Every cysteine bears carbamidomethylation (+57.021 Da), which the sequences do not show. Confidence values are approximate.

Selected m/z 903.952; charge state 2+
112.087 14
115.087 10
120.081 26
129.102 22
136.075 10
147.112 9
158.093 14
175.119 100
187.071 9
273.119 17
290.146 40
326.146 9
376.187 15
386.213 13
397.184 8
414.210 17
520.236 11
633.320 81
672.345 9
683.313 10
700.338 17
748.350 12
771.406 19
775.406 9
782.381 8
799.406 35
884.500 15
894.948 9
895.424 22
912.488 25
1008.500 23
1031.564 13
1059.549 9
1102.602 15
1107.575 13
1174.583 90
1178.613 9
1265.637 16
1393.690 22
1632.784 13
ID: AGERGASAVLFDITEDR
Estimated probability: 99%
Modifications: none; Formula: C76H123N23O28; Bond coverage: 12 of 16; Neutral mass: 1805.889 Da; Order taken from the database: A1-E3, G5-A6, T14-E15
Annotation:
  175.119 y1
  1174.583 b12
  633.320 y5
  290.146 y2
  799.406 b9
  120.081 imm. F
  912.488 b10
  1008.500 y8
  895.424 y7
  1393.690 y13
  771.406 a9
  414.210 b4
  700.338 b8
  273.119 y2-NH3
  1265.637 y11
  884.500 a10
  376.187 internal-LFD
  112.087 imm. R-NH3
  158.093 y1-NH3
  1107.575 y9
  1031.564 a11
  1632.784 b16
  386.213 a4
  748.350 y6
  520.236 y4
  683.313 b8-NH3
  187.071 internal-GE
  894.948 precursor-H2O²⁺
  1178.613 y10
  672.345 a8
  1059.549 b11
  775.406 y14²⁺
  782.381 b9-NH3
  397.184 b4-NH3

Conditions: Conditions of this sample: run type: standard. Fragmentation mode: HCD. The sample consists of synthetic peptides.